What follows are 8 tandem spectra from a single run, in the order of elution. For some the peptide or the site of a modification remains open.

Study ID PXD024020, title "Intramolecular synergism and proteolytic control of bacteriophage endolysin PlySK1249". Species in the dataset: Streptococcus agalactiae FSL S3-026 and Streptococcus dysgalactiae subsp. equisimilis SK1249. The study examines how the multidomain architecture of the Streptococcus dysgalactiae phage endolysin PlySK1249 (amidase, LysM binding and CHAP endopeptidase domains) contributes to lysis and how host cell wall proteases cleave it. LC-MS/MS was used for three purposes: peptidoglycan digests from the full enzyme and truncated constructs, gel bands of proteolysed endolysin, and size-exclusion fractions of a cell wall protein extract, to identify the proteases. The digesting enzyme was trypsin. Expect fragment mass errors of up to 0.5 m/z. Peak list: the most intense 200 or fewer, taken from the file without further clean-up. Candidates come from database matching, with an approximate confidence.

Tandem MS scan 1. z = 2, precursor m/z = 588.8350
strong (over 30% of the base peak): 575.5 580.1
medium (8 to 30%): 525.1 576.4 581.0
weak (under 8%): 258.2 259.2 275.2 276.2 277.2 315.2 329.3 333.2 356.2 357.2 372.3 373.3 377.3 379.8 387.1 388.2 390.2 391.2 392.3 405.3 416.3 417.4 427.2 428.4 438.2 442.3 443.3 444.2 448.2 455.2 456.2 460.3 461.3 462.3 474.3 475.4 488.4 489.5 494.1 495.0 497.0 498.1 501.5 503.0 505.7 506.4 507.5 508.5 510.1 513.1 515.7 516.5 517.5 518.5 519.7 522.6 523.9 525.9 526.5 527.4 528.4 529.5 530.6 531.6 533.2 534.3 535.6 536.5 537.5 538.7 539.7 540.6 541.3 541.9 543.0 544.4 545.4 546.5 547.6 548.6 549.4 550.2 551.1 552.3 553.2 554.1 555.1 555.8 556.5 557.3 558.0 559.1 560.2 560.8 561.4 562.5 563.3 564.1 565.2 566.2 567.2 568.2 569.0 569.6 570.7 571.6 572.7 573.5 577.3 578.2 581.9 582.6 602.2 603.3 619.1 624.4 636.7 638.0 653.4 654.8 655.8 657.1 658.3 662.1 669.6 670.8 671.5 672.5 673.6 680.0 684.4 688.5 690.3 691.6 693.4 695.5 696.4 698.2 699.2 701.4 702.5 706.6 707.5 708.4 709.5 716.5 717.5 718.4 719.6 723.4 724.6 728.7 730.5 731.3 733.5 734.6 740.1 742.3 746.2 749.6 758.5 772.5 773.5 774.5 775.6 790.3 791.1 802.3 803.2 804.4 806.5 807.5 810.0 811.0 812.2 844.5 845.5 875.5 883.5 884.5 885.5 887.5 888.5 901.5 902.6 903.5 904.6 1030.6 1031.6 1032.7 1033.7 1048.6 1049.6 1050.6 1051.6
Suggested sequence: KFETPIKGEK - 0.99
Peak labels: 772.5 = y7+ | 1048.6 = y9+ | 525.1 = y9++ | 580.1 = prec-H2O++ | 773.5 = y7+ iso1 | 1049.6 = y9+ iso1

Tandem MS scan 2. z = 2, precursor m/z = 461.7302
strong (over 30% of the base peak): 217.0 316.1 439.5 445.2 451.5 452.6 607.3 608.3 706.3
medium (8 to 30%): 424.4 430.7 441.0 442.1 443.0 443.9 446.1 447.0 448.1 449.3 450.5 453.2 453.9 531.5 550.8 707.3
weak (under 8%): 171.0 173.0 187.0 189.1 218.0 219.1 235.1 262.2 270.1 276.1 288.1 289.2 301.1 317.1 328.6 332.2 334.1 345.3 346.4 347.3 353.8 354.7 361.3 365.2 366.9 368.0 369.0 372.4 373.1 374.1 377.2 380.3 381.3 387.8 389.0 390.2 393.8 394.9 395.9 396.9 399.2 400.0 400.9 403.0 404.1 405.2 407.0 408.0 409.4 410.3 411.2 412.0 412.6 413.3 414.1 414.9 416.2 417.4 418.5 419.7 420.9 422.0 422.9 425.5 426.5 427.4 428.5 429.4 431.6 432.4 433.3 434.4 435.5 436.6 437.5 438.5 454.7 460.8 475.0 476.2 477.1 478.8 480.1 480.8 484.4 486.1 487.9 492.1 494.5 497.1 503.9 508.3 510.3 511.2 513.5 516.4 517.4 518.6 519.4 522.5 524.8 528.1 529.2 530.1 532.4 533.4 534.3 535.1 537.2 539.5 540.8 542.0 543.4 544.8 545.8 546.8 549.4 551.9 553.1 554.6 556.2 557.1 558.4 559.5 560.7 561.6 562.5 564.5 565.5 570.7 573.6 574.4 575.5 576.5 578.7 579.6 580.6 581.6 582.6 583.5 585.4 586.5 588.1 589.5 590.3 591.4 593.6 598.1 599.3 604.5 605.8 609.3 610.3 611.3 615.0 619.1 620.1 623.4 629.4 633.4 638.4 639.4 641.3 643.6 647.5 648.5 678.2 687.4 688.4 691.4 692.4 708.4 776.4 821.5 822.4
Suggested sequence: TDVPAYEK - 0.80; another sequence or form - 0.20
Peak labels: 607.3 = y5+ | 706.3 = y6+ | 217.0 = b2+ | 316.1 = b3+ | 413.3 = b4+ | 189.1 = a2+ | 288.1 = a3+ | 452.6 = prec-H2O++ | 608.3 = y5+ iso1 | 707.3 = y6+ iso1

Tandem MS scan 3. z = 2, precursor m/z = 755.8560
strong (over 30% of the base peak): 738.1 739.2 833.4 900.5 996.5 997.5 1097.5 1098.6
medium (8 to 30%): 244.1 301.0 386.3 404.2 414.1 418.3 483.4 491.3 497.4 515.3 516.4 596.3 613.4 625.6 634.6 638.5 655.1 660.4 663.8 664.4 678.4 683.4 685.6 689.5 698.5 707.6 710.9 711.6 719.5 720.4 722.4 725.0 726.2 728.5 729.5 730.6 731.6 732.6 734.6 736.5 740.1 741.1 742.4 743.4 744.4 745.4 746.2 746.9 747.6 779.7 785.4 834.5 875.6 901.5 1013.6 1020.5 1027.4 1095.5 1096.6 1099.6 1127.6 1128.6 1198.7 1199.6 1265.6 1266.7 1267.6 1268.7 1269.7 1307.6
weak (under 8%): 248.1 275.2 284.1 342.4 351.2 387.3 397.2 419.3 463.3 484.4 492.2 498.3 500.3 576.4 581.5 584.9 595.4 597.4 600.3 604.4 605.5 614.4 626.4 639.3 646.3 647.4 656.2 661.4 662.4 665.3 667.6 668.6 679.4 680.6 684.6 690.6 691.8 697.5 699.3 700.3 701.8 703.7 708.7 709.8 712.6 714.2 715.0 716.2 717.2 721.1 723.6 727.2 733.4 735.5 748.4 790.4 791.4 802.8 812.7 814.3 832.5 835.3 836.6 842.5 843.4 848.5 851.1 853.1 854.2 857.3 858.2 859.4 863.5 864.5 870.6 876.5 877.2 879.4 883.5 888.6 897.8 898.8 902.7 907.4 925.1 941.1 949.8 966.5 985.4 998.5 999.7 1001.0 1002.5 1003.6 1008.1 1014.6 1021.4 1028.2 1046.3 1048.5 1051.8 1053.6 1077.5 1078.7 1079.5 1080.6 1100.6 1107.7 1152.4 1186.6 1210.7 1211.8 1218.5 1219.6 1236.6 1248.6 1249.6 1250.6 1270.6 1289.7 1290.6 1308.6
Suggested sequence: DQGLTYNDLSEAGK - 0.99
Peak labels: 275.2 = y3+ | 404.2 = y4+ | 491.3 = y5+ | 604.4 = y6+ | 719.5 = y7+ | 833.4 = y8+ | 996.5 = y9+ | 1097.5 = y10+ | 1267.6 = y12+ | 698.5 = y13++ | 244.1 = b2+ | 301.0 = b3+ | 414.1 = b4+ | 515.3 = b5+ | 678.4 = b6+ | 907.4 = b8+ | 1020.5 = b9+ | 1236.6 = b11+ | 1307.6 = b12+ | 1249.6 = y12-H2O+ | 284.1 = b3-NH3+ | 397.2 = b4-NH3+ | 1218.5 = b11-H2O+ | 386.3 = a4+ or y4-H2O+ | 746.9 = prec-H2O++ | 492.2 = y5+ iso1 | 834.5 = y8+ iso1 | 997.5 = y9+ iso1 | 1021.4 = b9+ iso1 | 1098.6 = y10+ iso1 | 1268.7 = y12+ iso1 | 1308.6 = b12+ iso1

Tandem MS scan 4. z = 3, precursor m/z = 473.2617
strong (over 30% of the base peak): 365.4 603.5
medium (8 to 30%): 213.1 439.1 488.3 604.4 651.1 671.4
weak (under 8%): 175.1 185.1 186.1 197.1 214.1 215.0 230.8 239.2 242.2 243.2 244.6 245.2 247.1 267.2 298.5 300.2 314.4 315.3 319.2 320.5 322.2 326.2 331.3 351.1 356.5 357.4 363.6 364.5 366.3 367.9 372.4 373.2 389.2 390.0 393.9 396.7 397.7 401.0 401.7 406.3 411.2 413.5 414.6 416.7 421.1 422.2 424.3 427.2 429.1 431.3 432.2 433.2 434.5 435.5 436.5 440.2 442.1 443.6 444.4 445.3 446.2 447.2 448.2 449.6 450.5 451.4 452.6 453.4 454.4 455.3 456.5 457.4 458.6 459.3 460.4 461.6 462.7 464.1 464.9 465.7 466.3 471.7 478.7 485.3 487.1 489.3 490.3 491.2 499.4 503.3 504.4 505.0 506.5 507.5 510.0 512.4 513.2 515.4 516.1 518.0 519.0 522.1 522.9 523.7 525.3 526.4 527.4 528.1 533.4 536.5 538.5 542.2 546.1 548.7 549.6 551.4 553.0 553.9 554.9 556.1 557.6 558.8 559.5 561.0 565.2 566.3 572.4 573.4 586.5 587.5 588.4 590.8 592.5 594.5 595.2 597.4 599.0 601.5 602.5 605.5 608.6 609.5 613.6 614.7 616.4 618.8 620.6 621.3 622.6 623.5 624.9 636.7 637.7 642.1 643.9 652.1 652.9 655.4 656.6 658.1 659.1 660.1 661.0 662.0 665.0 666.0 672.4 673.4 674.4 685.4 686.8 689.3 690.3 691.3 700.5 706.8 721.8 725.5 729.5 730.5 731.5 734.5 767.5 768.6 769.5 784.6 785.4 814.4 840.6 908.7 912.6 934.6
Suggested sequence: VLTYPDLKPTDR - 0.90
Peak labels: 488.3 = y4+ | 365.4 = y6++ | 553.0 = y9++ | 603.5 = y10++ | 660.1 = y11++ | 213.1 = b2+ | 314.4 = b3+ | 689.3 = b6+ | 651.1 = y11-H2O++ | 459.3 = b4-H2O+ | 671.4 = b6-H2O+ | 185.1 = a2+ | 489.3 = y4+ iso1 | 672.4 = b6-H2O+ iso1 | 690.3 = b6+ iso1

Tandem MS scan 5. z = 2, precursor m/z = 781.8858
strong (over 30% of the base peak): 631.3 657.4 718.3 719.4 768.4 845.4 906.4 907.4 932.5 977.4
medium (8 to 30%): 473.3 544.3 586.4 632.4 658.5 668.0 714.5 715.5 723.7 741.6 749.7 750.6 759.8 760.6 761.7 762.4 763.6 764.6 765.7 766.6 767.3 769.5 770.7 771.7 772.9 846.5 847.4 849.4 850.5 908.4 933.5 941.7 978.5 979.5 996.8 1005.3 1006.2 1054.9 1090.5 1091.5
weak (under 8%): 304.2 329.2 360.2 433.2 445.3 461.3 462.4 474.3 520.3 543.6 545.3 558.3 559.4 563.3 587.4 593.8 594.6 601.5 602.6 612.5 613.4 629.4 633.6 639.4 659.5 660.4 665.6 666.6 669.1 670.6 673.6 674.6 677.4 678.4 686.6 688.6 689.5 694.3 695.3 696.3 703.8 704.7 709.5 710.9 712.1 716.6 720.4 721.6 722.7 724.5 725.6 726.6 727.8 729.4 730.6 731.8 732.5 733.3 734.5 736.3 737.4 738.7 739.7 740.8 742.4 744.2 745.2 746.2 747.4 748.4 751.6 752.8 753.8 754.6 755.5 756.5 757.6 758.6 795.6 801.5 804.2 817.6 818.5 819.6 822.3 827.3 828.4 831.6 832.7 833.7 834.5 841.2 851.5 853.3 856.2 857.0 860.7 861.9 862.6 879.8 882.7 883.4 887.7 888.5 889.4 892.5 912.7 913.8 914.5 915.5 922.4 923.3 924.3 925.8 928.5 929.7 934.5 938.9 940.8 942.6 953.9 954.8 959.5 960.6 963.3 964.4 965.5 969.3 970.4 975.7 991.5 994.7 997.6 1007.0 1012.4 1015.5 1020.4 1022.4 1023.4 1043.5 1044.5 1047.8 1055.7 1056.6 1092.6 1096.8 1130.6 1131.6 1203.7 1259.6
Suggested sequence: LDMIIAGMSPTEER - 0.99
Peak labels: 304.2 = y2+ | 433.2 = y3+ | 631.3 = y5+ | 718.3 = y6+ | 849.4 = y7+ | 906.4 = y8+ | 977.4 = y9+ | 1090.5 = y10+ | 668.0 = y12++ | 360.2 = b3+ | 473.3 = b4+ | 586.4 = b5+ | 657.4 = b6+ | 714.5 = b7+ | 845.4 = b8+ | 932.5 = b9+ | 1130.6 = b11+ | 1259.6 = b12+ | 558.3 = a5+ | 474.3 = b4+ iso1 | 587.4 = b5+ iso1 | 632.4 = y5+ iso1 | 658.5 = b6+ iso1 | 715.5 = b7+ iso1 | 719.4 = y6+ iso1 | 846.5 = b8+ iso1 | 850.5 = y7+ iso1 | 907.4 = y8+ iso1 | 933.5 = b9+ iso1 | 978.5 = y9+ iso1 | 1091.5 = y10+ iso1 | 1131.6 = b11+ iso1

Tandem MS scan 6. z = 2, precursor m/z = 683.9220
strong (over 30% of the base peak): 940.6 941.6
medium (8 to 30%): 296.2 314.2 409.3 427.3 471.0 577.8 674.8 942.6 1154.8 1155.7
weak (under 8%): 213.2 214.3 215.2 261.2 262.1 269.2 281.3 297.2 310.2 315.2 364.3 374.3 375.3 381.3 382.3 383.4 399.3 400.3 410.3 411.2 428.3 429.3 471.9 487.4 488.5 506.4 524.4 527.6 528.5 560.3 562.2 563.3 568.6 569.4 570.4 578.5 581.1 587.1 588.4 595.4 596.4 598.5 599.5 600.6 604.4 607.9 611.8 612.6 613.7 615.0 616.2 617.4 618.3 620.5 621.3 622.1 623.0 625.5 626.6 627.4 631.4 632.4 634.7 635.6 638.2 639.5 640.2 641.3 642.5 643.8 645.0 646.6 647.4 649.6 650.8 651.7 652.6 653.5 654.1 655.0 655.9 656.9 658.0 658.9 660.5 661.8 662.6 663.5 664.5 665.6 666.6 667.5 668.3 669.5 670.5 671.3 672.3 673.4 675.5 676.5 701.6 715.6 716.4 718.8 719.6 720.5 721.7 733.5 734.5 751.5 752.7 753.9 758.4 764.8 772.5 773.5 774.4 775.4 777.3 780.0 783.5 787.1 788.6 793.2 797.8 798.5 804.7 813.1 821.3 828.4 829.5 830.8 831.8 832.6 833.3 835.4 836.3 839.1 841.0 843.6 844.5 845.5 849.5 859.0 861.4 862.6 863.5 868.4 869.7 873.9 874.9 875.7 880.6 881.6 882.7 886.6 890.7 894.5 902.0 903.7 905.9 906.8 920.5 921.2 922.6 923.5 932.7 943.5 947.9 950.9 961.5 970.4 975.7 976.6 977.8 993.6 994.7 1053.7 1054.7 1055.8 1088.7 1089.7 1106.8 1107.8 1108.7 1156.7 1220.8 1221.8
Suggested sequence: VITLPAGVEIINK - 0.99
Peak labels: 261.2 = y2+ | 374.3 = y3+ | 487.4 = y4+ | 616.2 = y5+ | 772.5 = y7+ | 940.6 = y9+ | 471.0 = y9++ | 1053.7 = y10+ | 1154.8 = y11+ | 577.8 = y11++ | 213.2 = b2+ | 314.2 = b3+ | 427.3 = b4+ | 595.4 = b6+ | 652.6 = b7+ | 751.5 = b8+ | 880.6 = b9+ | 993.6 = b10+ | 1106.8 = b11+ | 296.2 = b3-H2O+ | 409.3 = b4-H2O+ | 1088.7 = b11-H2O+ | 399.3 = a4+ | 674.8 = prec-H2O++ | 375.3 = y3+ iso1 | 428.3 = b4+ iso1 | 596.4 = b6+ iso1 | 617.4 = y5+ iso1 | 773.5 = y7+ iso1 | 881.6 = b9+ iso1 | 941.6 = y9+ iso1 | 994.7 = b10+ iso1 | 1054.7 = y10+ iso1 | 1089.7 = b11-H2O+ iso1 | 1107.8 = b11+ iso1 | 1155.7 = y11+ iso1

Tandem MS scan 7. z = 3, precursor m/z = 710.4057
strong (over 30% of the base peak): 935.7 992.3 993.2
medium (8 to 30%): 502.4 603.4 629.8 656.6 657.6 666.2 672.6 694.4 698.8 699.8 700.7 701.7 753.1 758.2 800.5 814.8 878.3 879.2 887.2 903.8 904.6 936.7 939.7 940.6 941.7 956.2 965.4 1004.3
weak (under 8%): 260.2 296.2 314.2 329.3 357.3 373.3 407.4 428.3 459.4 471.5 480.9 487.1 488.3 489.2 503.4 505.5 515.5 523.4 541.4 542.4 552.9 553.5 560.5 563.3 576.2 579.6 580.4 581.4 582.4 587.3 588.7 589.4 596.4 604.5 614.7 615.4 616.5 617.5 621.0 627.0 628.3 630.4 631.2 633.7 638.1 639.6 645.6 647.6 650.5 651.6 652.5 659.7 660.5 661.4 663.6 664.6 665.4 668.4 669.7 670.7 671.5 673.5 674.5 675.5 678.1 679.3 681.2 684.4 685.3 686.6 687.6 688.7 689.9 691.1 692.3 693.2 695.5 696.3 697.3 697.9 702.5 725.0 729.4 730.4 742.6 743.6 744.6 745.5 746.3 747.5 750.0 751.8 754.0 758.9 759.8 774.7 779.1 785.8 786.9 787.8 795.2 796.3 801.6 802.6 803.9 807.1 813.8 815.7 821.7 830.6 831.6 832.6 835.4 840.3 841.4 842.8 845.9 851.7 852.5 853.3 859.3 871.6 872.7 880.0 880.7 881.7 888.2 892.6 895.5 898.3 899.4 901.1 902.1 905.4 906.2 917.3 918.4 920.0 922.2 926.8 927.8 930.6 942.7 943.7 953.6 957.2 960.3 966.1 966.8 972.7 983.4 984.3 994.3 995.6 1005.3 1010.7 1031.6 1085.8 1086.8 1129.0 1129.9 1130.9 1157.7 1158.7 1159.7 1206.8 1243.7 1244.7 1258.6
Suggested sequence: TVGVAISDPLGFTAQGLEIIK - 0.90
Peak labels: 373.3 = y3+ | 502.4 = y4+ | 615.4 = y5+ | 672.6 = y6+ | 800.5 = y7+ | 871.6 = y8+ | 972.7 = y9+ | 694.4 = y13++ | 887.2 = y17++ | 965.4 = y19++ | 357.3 = b4+ | 428.3 = b5+ | 541.4 = b6+ | 628.3 = b7+ | 1010.7 = b11+ | 1157.7 = b12+ | 629.8 = b13++ | 758.2 = b16++ | 814.8 = b17++ | 879.2 = b18++ | 935.7 = b19++ | 992.3 = b20++ | 956.2 = y19-H2O++ | 656.6 = b14-H2O++ | 503.4 = y4+ iso1 | 542.4 = b6+ iso1 | 673.5 = y6+ iso1 | 801.6 = y7+ iso1 | 872.7 = y8+ iso1

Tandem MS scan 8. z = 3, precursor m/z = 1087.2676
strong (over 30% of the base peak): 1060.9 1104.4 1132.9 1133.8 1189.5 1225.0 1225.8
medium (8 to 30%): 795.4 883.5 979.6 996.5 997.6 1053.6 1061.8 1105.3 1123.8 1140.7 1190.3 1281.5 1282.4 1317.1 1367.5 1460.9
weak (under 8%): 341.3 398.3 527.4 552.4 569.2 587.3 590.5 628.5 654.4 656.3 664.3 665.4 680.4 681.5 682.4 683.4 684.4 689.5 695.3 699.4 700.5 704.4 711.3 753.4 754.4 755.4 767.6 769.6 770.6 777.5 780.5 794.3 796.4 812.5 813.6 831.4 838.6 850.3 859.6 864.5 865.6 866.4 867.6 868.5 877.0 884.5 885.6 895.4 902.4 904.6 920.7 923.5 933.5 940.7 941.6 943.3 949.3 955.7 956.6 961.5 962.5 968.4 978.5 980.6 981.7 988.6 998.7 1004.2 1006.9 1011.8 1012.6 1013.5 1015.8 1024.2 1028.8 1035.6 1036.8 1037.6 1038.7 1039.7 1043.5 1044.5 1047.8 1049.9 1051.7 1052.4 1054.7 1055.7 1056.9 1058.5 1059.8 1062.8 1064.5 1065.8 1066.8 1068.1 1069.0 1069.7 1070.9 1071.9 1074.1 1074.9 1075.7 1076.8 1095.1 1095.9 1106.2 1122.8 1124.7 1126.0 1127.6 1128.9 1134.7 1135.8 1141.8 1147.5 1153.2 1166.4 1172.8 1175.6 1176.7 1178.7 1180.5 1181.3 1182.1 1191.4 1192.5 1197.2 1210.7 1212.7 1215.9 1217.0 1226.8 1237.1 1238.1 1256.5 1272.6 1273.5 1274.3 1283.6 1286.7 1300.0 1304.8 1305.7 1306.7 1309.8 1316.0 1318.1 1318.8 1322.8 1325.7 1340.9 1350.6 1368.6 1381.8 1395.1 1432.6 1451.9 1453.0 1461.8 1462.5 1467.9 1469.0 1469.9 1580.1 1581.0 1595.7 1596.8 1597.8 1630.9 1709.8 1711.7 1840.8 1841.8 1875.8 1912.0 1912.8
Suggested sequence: LNIGETAIAIGSPLGTEYANSVTQGIVSSLKR - 0.90
Peak labels: 955.7 = y18++ | 1060.9 = y20++ | 1104.4 = y21++ | 1132.9 = y22++ | 1189.5 = y23++ | 1225.0 = y24++ | 1281.5 = y25++ | 1317.1 = y26++ | 1367.5 = y27++ | 699.4 = b7+ | 812.5 = b8+ | 883.5 = b9+ | 996.5 = b10+ | 1053.6 = b11+ | 1140.7 = b12+ | 682.4 = b7-NH3+ | 795.4 = b8-NH3+ | 866.4 = b9-NH3+ | 978.5 = b10-H2O+ | 979.6 = b10-NH3+ | 1035.6 = b11-H2O+ | 1123.8 = y22-H2O++ or b12-NH3+ | 683.4 = b7-NH3+ iso1 | 700.5 = b7+ iso1 | 796.4 = b8-NH3+ iso1 | 813.6 = b8+ iso1 | 884.5 = b9+ iso1 | 980.6 = b10-NH3+ iso1 | 997.6 = b10+ iso1 | 1054.7 = b11+ iso1 | 1141.8 = b12+ iso1